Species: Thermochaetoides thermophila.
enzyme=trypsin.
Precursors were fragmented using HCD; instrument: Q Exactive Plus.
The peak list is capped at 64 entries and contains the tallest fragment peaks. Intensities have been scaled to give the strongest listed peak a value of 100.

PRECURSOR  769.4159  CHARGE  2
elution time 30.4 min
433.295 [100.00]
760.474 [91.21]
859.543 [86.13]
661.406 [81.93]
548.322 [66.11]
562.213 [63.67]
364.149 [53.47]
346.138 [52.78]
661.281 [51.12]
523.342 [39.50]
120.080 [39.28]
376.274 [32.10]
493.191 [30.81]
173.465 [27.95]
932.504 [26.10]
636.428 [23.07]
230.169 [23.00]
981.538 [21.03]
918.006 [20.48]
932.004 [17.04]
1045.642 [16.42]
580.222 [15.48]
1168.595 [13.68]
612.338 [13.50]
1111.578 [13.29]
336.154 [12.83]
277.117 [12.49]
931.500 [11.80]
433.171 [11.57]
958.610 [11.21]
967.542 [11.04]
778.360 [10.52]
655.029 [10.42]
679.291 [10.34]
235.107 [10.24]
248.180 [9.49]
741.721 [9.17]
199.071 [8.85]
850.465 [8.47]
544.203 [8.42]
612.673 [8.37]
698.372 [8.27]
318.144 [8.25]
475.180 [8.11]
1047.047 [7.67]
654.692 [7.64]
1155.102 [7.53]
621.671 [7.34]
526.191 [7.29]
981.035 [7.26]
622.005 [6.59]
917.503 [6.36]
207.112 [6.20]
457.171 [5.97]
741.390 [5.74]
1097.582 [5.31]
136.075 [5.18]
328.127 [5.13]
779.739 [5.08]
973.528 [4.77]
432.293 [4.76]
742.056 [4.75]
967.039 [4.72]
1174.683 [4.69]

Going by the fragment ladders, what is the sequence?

The 2+ precursor ion, m/z 769.4159, has neutral mass 1536.817 Da.

Take water plus a proton (19.018) as the start and read the y series from the C-terminus:
y1 376.274: +357.256 = K(+229.16)
y2 433.295: +57.021 = G
y3 548.322: +115.027 = D
y4 661.406: +113.084 = L/I
y5 760.474: +99.068 = V
y6 859.543: +99.069 = V
y7 958.610: +99.067 = V
y8 1045.642: +87.032 = S
y9 1174.683: +129.041 = E
Mass difference, last y ion to MH+: 363.14 = a gap, not read here

Take a proton (1.007) as the start and read the b series from the N-terminus:
b ion 364.149: +363.142 = a gap, not read here
b ion 493.191: +129.042 = E
b ion 580.222: +87.031 = S
b ion 679.291: +99.069 = V
b ion 778.360: +99.069 = V

Putting the steps together: [363.142]ESVVVLDGK(+229.16). This is not a full sequence. L is written for L/I.

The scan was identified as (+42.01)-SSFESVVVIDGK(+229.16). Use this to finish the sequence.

363.142 = (+42.01)-SSF (calculated 363.143)
Peptide mass: 1536.824 Da (calculated).

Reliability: near certain, 99%
Peaks accounted for:
imm F 120.080
b2-H2O 199.071
int. SF-CO 207.112
whole tag 230.169
int. SF 235.107
int. FE 277.117
a3 336.154
b3-H2O 346.138
b3 364.149
y1 376.274
y2 433.295
b4-H2O 475.180
b4 493.191
y3 548.322
b5-H2O 562.213
b5 580.222
b6-H2O 661.281
y4 661.406
b6 679.291
y5 760.474
b7 778.360
y6 859.543
y7 958.610
y8 1045.642
y9 1174.683